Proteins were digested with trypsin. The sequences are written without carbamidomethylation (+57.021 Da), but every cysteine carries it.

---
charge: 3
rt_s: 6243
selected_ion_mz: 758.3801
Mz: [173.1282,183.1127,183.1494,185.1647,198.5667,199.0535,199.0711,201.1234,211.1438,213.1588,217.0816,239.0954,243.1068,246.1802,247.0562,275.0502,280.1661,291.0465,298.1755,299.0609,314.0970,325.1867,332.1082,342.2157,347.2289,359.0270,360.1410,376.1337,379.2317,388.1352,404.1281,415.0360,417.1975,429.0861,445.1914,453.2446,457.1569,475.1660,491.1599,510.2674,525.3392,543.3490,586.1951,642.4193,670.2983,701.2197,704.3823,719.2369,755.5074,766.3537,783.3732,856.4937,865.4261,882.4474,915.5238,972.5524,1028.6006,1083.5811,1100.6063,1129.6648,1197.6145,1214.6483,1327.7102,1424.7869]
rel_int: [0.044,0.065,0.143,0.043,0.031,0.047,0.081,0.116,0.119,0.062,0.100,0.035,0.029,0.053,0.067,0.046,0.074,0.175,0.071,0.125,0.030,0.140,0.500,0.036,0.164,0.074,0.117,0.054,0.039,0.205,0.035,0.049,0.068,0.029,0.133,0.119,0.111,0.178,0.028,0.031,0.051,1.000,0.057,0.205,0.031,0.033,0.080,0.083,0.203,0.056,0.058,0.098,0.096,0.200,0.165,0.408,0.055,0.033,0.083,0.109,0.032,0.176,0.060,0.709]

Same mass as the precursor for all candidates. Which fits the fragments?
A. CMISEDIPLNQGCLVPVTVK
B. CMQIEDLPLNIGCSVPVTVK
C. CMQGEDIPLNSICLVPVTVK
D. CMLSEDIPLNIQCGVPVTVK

A
b and y ions that find a matching peak: 10 for A, 4 for B, 7 for C and 7 for D.

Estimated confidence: confident, 99%
Matched peaks:
173.1282  internal IS-CO
183.1127  internal IS-H2O
183.1494  internal IP-CO
185.1647  internal LV-CO
199.0711  internal SE-H2O
201.1234  internal IS
211.1438  internal IP
213.1588  internal LV
217.0816  internal SE
243.1068  internal NQ
246.1802  y2
280.1661  internal PVT-H2O
298.1755  internal PVT
314.0970  internal SED-H2O
325.1867  internal PLN
332.1082  internal SED
347.2289  y3
445.1914  internal ISED
453.2446  internal PLNQ
510.2674  internal PLNQG
525.3392  y5-H2O
543.3490  y5
642.4193  y6
670.2983  internal PLNQGC
704.3823  y13-NH3(2+)
755.5074  y7
915.5238  y8
972.5524  y9
1083.5811  y10-NH3
1100.6063  y10
1197.6145  y11-NH3
1214.6483  y11
1424.7869  y13